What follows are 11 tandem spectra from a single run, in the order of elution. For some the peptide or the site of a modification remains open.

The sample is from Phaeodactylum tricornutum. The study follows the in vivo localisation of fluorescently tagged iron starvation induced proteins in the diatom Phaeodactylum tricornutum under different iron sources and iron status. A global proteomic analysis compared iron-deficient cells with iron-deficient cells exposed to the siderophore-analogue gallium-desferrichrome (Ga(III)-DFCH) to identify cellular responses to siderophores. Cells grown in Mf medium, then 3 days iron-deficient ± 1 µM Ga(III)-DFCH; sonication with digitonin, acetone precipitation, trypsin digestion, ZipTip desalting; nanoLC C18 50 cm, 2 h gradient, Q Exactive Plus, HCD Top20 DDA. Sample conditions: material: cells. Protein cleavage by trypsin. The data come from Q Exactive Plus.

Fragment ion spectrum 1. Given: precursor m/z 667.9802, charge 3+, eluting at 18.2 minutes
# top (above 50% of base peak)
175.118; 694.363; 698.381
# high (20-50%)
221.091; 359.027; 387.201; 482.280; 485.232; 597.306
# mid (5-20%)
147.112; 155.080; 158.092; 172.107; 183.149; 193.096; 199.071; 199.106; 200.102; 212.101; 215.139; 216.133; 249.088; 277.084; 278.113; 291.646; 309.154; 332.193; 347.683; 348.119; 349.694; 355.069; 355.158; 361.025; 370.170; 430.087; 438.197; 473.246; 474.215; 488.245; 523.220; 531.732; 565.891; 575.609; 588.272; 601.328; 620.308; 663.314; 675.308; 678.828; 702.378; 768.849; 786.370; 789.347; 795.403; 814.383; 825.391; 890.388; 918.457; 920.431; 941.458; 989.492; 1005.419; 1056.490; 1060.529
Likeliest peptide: YGGPGGSASTEDKTPN(deam)GHLR (prob. 0.90)
Calculated mass: 2000.9188 Da
Mass error: -0.0 ppm
Intensity explained: 31%
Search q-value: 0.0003
Observed mass: 2000.919 Da
Marked peaks:
694.363	y6
175.118	y1
482.280	y4
221.091	b2
597.306	y5
814.383	y16^2
193.096	a2
278.113	b3
212.101	internal-GGP
795.403	y7
370.170	internal-PGGSA
575.609	y17^3
347.683	y6^2
474.215	internal-TEDK
158.092	y1-NH3

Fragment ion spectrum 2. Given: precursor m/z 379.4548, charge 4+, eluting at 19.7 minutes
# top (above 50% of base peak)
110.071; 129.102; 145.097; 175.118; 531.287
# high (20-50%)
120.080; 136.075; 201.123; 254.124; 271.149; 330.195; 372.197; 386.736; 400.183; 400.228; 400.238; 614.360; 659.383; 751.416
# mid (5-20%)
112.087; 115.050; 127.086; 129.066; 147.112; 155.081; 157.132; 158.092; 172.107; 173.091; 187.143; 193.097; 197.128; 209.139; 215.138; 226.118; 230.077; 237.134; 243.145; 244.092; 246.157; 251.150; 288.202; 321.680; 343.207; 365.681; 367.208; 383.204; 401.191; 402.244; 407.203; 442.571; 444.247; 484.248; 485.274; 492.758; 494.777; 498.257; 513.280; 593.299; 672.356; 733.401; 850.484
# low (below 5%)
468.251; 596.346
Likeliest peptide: NREIN(deam)DLKENIR (prob. 0.85)
Calculated mass: 1513.7849 Da
Mass error: +3.4 ppm
Intensity explained: 33%
Observed mass: 1513.790 Da
Marked peaks:
175.118	y1
531.287	y4
659.383	y5
372.197	a3
330.195	y5^2
386.736	y6^2
271.149	b2
254.124	b2-NH3
485.274	internal-LKEN
513.280	b4
402.244	y3
158.092	y1-NH3
492.758	b8^2
321.680	y5-NH3^2
288.202	y2
444.247	y7^2
112.087	imm R-NH3
484.248	b8-NH3^2

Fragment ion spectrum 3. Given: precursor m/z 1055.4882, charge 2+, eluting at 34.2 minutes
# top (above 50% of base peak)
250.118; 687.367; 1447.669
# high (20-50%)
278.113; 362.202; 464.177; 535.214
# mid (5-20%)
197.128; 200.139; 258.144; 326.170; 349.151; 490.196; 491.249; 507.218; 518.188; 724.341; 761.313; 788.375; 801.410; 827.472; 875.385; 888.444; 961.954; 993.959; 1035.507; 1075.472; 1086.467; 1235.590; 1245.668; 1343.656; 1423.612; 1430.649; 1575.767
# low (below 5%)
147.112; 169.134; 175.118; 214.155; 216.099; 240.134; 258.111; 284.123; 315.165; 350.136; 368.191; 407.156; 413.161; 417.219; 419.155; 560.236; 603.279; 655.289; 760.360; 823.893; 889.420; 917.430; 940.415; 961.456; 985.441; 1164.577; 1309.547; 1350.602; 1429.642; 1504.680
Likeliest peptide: (cam)-GYADAKPDAEFSNPVESQK (prob. 0.70)
Observed mass: 2108.962 Da
Marked peaks:
1447.669	y13
250.118	a2
687.367	y6
464.177	b4
278.113	b2
362.202	y3
535.214	b5
349.151	b3
1423.612	b13
491.249	y4
1035.507	y9
200.139	internal-AK
1235.590	y11
801.410	y7
326.170	internal-PVE
724.341	y13^2
1430.649	y13-NH3
1575.767	y14
1075.472	b10
507.218	a5
197.128	internal-PV
888.444	y8
788.375	y14^2
875.385	b8
258.144	y2-NH3
1429.642	y13-H2O
169.134	internal-PV-CO
216.099	internal-SQ
560.236	internal-PDAEF
284.123	internal-PDA
350.136	internal-YAD
1309.547	b12
655.289	b12^2
147.112	y1
760.360	b7
1350.602	y12
258.111	internal-ADA
315.165	internal-DAK
823.893	y15^2

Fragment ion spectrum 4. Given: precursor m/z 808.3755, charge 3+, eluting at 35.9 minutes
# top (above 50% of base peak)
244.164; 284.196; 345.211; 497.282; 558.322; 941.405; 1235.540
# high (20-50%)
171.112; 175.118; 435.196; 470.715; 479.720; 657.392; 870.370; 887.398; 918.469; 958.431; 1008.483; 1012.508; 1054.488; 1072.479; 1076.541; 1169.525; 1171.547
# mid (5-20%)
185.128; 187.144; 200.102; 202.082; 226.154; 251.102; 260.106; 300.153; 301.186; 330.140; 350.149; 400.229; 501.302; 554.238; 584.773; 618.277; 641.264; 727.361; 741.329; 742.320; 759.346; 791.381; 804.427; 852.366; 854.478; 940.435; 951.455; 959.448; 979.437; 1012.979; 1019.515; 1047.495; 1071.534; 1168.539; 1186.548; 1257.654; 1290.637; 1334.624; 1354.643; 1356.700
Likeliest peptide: unknown
Observed mass: 2422.105 Da

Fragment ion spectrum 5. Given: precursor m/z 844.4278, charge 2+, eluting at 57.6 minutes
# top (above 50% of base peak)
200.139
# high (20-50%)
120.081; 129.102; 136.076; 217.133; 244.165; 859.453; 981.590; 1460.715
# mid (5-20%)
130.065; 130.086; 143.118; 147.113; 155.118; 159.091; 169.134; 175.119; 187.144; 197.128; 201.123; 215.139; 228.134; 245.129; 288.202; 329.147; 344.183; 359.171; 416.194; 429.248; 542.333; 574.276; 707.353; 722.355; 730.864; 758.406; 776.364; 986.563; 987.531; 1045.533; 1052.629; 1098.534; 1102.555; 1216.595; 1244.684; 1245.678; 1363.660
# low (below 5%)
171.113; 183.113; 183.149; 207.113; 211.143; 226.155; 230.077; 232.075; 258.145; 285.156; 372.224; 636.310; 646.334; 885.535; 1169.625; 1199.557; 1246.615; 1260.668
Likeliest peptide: (cam)-AVPFNGWTSELGGAPK (prob. 0.70)
Observed mass: 1686.841 Da
Marked peaks:
200.139	a2
1460.715	y14
217.133	internal-PF-CO
120.081	imm F
129.102	y1-H2O
244.165	y2
859.453	y9
228.134	b2
1216.595	y12
245.129	internal-PF
730.864	y14^2
359.171	internal-PFN
159.091	imm W
169.134	internal-VP-CO
1102.555	y11
758.406	y8
147.113	y1
143.118	internal-LG-CO
542.333	y6
197.128	internal-VP
1045.533	y10
722.355	y14-NH3^2
429.248	y5
416.194	internal-PFNG
1363.660	y13
130.086	y1-NH3
226.155	y2-H2O
171.113	internal-LG
372.224	y4

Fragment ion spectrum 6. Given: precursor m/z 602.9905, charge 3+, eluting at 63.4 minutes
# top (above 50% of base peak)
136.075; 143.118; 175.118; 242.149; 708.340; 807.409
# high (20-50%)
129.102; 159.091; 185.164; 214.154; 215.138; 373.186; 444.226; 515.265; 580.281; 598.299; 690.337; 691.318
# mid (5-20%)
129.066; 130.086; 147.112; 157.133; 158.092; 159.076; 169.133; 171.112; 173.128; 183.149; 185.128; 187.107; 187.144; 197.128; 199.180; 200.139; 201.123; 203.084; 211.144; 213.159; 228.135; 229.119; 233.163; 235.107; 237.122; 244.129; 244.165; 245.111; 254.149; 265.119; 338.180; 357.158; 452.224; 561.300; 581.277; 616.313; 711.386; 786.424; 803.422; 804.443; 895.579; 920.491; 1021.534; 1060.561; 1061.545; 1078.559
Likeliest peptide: (cam)-IAMAATLGTLVQQNYR (prob. 0.90)
Calculated mass: 1805.9458 Da
Mass error: +2.1 ppm
Intensity explained: 71%
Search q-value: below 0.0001
Observed mass: 1805.950 Da
Marked peaks:
143.118	a1
708.340	y5
807.409	y6
175.118	y1
136.075	imm Y
242.149	b2
580.281	y4
598.299	b6-H2O
214.154	a2
444.226	b4
185.164	internal-LV-CO
373.186	b3
515.265	b5
691.318	y5-NH3
215.138	internal-TL
711.386	b7-H2O
616.313	b6
1078.559	y9
920.491	y7
187.144	internal-TL-CO
213.159	internal-LV
200.139	internal-VQ-CO
171.112	b1
197.128	internal-TL-H2O
228.135	internal-VQ
203.084	internal-AM
159.076	internal-GT
158.092	y1-NH3
338.180	y2
244.129	internal-AAT
452.224	y3
1021.534	y8

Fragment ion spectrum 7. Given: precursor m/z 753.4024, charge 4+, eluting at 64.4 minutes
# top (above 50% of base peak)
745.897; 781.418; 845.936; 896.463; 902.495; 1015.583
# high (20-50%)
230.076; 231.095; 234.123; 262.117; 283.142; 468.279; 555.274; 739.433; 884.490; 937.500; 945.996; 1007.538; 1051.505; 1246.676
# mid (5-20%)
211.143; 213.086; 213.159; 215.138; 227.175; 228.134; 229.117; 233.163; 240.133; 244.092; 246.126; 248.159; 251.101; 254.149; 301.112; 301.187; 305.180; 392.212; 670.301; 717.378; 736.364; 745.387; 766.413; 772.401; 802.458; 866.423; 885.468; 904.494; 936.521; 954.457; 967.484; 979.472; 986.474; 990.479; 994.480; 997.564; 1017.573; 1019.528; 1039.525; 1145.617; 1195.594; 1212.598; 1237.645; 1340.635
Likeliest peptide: (cam)-ISM(ox)LAVVGYLVTEAGIRLPGNIDYSGTK (prob. 0.40)
Observed mass: 3009.580 Da
Marked peaks:
781.418	y15^2
896.463	y17^2
745.897	y14^2
845.936	y16^2
555.274	y5
231.095	internal-TE
1051.505	y10
945.996	y18^2
670.301	y6
213.159	internal-LV
392.212	y4
305.180	y3
248.159	y2
213.086	internal-TE-H2O
229.117	internal-ID
251.101	internal-YS
717.378	y13^2
211.143	internal-LP
240.133	b2-H2O
228.134	internal-NI
954.457	y9

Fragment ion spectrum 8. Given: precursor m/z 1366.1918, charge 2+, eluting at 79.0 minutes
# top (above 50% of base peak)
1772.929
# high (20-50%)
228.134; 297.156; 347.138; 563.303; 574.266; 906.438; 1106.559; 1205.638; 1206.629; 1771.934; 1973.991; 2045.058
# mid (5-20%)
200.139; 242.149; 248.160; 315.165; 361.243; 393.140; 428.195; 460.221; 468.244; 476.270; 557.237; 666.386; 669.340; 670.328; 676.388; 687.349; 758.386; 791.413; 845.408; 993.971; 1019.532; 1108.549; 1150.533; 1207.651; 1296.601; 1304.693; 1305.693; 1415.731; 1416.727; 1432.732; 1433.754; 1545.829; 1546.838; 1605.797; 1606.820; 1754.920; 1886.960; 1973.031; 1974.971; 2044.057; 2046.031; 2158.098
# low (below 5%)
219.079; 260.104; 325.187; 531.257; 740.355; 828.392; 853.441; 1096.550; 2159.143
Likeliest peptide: NISMQIASN(deam)PEIQVVSLDDISDLTK (prob. 0.80); or NISMQIASNPEIQ(deam)VVSLDDISDLTK (prob. 0.15)
The peaks do not settle the modification site.
Observed mass: 2730.369 Da
Marked peaks, assuming the first:
1771.934	y16
1106.559	y10
228.134	b2
1973.991	y18
347.138	internal-SMQ
574.266	b5
297.156	b3-H2O
563.303	y5
906.438	y8
1205.638	y11
791.413	y7
200.139	a2
687.349	b6
676.388	y6
1416.727	y13-NH3 M+1
460.221	internal-ISMQ
428.195	b4-H2O
1305.693	y12 M+1
248.160	y2
1886.960	y17
1304.693	y12
1415.731	y13-NH3
758.386	b7
315.165	b3
670.328	b6-NH3
468.244	internal-PEIQ
1019.532	y9
2158.098	y20
361.243	y3
666.386	internal-PEIQVV
1754.920	y16-NH3
476.270	y4
557.237	b5-NH3
669.340	b6-H2O
1545.829	y14
242.149	internal-QI
219.079	internal-SM
828.392	b8-NH3
260.104	internal-MQ

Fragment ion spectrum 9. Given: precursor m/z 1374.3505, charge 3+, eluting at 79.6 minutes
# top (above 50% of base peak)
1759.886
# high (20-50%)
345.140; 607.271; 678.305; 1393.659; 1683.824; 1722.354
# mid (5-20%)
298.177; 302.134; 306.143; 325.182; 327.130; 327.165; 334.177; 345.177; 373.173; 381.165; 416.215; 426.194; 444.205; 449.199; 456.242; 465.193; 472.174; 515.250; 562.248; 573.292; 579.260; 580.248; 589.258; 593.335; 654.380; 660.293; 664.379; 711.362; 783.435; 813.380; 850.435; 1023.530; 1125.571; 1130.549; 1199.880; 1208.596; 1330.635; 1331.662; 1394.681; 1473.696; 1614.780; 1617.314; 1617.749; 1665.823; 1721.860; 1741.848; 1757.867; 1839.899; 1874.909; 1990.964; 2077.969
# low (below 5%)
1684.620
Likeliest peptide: AASDVYAPISGTVVEIN(deam)DKLSDDPGLVNTQAEGEAWFIK (prob. 0.60); or AASDVYAPISGTVVEINDKLSDDPGLVNTQAEGEAWFIK isolated at M+1 (prob. 0.15)
The extra dalton could be deamidation or an isotope peak.
Observed mass: 4120.030 Da
Marked peaks, assuming the first:
1759.886	y16
345.140	b4
1722.354	y32^2
1393.659	y12
607.271	b6
678.305	b7
1617.314	y30^2
1331.662	b14
444.205	b5
850.435	y7
426.194	b5-H2O
1757.867	y33^2
589.258	b6-H2O
1874.909	y17
660.293	b7-H2O
345.177	internal-SGTV
327.130	b4-H2O
1208.596	y22-NH3^2
1741.848	y16-H2O
456.242	internal-PISGT
664.379	y5
302.134	internal-SDV
593.335	y4
449.199	internal-DVYA
465.193	internal-SDVY

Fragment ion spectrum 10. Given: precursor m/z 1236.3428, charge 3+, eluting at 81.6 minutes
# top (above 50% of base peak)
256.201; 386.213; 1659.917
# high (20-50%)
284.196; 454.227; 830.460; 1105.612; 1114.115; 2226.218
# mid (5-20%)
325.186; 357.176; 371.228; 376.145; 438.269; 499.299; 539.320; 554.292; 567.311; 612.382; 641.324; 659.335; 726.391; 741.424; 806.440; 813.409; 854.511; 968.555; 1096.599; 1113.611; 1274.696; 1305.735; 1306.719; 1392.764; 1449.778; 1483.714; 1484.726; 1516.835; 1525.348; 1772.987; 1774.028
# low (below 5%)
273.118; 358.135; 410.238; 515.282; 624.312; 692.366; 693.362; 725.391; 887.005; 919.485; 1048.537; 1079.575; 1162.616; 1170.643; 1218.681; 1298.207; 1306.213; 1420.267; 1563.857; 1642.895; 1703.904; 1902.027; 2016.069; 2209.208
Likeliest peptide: (cam)-ILSGSGSPLNIGNTLPLNEIPLGSSIHNIELIPNR (prob. 0.70)
Observed mass: 3706.007 Da
Marked peaks:
1659.917	y15
386.213	y3
256.201	a2
830.460	y15^2
284.196	b2
1114.115	y20^2 M+1
454.227	internal-PLNE
2226.218	y20
1105.612	y9
325.186	internal-PLN
567.311	internal-PLNEI
659.335	b7
1096.599	b11
371.228	b3
741.424	y6
1113.611	y20^2
968.555	y8
641.324	b7-H2O
1449.778	y13
612.382	y5
499.299	y4
438.269	internal-PLNI
1772.987	y16
554.292	b6-H2O
1305.735	y11
854.511	y7
1392.764	y12
357.176	internal-LNE
2209.208	y20-NH3
887.005	y16^2
1306.213	y24^2
725.391	y13^2
1079.575	b11-NH3
1902.027	y17
515.282	b5
2016.069	y18
1218.681	y10
1642.895	y15-NH3
410.238	b4-H2O
1703.904	y33-NH3^2
273.118	internal-GNT

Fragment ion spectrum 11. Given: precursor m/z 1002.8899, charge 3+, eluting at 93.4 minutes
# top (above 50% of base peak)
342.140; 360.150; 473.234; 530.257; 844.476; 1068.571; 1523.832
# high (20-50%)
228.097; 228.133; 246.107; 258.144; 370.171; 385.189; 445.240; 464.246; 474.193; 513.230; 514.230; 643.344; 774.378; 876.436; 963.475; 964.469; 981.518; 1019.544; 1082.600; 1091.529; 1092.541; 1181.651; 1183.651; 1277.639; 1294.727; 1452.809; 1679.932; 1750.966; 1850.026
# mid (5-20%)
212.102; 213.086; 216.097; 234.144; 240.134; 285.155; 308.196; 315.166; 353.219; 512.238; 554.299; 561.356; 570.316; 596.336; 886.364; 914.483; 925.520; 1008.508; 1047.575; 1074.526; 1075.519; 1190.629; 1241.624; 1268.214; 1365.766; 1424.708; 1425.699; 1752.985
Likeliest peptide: (cam)-STNIGISLASGVVAGVASAIISHPADTLLSK (prob. 0.75)
Observed mass: 3005.648 Da
Marked peaks:
360.150	b3
844.476	y8
473.234	b4
530.257	b5
1523.832	y15
342.140	b3-H2O
1068.571	y10
1452.809	y14
1679.932	y17
1181.651	y11
1750.966	y18
228.133	internal-NI
228.097	b2-H2O
643.344	b6
981.518	y9
513.230	b5-NH3
1850.026	y19
246.107	b2
1294.727	y12
445.240	a4
1082.600	y23^2
258.144	internal-GIS
1365.766	y13
285.155	internal-NIG
234.144	y2
925.520	y19^2
216.097	internal-TN
315.166	internal-ASGV
914.483	b9
561.356	y5
240.134	internal-GIS-H2O
512.238	b5-H2O